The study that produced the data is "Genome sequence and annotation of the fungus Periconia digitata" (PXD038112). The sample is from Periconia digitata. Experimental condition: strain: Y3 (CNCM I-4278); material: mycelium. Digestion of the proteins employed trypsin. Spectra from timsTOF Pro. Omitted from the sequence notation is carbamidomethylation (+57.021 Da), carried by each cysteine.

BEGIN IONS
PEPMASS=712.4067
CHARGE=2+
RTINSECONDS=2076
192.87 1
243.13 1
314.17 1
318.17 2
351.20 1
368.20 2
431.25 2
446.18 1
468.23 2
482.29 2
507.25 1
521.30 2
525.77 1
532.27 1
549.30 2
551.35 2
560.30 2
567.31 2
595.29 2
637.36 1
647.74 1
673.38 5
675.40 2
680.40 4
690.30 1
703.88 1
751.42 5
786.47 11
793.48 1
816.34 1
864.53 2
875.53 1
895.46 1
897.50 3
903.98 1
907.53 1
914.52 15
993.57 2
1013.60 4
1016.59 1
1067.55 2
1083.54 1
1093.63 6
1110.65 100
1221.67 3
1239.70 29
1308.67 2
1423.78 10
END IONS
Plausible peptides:
* AIEPVQLLEINGK [confident]
Chemical formula: C64H110N16O20
Matched intensity: 76%
Bonds covered: 9 of 12
Taxon: Periconia digitata
Measured neutral mass: 1422.799 Da
Matched peaks: b3 = 314.17, y3 = 318.17, y5 = 560.30, y6 = 673.38, b7 = 751.42, y7 = 786.47, b8 = 864.53, y8-NH3 = 897.50, y8 = 914.52, b9 = 993.57, y9 = 1013.60, y10-NH3 = 1093.63, y10 = 1110.65, y11-H2O = 1221.67, y11 = 1239.70